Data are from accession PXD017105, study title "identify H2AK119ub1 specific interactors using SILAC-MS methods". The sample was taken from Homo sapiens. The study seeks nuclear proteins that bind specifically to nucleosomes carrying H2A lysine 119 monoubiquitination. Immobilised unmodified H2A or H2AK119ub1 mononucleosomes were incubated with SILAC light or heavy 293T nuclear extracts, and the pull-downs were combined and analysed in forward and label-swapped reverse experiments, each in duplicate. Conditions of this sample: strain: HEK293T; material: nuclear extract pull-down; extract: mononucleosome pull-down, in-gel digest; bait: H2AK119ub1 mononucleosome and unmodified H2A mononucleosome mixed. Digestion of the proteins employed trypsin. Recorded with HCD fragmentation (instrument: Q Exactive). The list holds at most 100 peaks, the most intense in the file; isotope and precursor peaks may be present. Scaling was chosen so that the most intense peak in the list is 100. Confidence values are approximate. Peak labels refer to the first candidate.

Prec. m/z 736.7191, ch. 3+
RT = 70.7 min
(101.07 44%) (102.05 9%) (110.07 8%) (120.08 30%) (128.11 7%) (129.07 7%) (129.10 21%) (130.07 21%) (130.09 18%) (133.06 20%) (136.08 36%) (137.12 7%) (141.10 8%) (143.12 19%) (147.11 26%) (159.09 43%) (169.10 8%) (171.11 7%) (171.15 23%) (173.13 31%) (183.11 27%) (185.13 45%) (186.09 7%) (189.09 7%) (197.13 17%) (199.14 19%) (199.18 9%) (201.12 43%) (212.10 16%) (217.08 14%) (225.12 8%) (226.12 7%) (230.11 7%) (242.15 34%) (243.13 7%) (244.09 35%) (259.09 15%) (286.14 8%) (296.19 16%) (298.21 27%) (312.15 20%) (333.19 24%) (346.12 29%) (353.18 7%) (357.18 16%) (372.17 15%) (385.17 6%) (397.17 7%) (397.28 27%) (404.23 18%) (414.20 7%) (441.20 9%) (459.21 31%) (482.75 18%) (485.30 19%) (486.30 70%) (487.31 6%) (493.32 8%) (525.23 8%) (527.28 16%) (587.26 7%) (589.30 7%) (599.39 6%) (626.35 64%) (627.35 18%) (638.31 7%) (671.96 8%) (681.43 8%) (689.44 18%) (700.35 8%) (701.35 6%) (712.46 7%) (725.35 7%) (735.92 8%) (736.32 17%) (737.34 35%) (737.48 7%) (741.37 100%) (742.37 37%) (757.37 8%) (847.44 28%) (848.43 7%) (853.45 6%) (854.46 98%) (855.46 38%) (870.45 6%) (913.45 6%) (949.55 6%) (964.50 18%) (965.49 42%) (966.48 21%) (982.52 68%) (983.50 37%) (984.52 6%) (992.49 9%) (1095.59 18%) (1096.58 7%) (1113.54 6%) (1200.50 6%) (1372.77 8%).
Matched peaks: y1 +R[Label:13C(6)15N(4)] = 185.13, y2 +L = 298.21, y3 +V = 397.28, y3++ = 199.14, y5 +ND = 626.35, y6 +D = 741.37, y7 +L = 854.46, y8 +Q = 982.52, y9 +L = 1095.59, b2 +LS = 201.12, b4 +EE = 459.21, b6 +LQ = 700.35, b7 +G = 757.37, b8 +L = 870.45, b10 +DQ = 1113.54, y8-H2O = 964.50, y8-NH3 = 965.49, y8-H2O++ = 482.75, b2-H2O = 183.11, b3-H2O = 312.15, b4-H2O = 441.20, a2 = 173.13, GL-CO internal = 143.12, GL internal = 171.11, QG internal = 186.09, SE-CO internal = 189.09, SE internal = 217.08, EL-H2O internal = 225.12, LQ internal = 242.15, EL internal = 243.13, DQ internal = 244.09, EE internal = 259.09, GLD internal = 286.14, SEE internal = 346.12, LDQ internal = 357.18, EEL internal = 372.17, QGLD internal = 414.20, immonium Q = 101.07, immonium E = 102.05, b6 isotope = 701.35, y7 isotope = 855.46
Ranked matches:
1. LSEELQGLDQLQLDNDVLR[Label:13C(6)15N(4)] (high)
Modifications: a heavy SILAC label on R19; Theoretical neutral mass: 2207.1309 Da; Explained intensity: 54%; Bonds covered: 13 of 18; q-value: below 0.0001; Source protein: Upstream stimulatory factor 1 (USF1, P22415); Position in protein: 261-279; Taxon: Homo sapiens; Precursor neutral mass: 2207.135 Da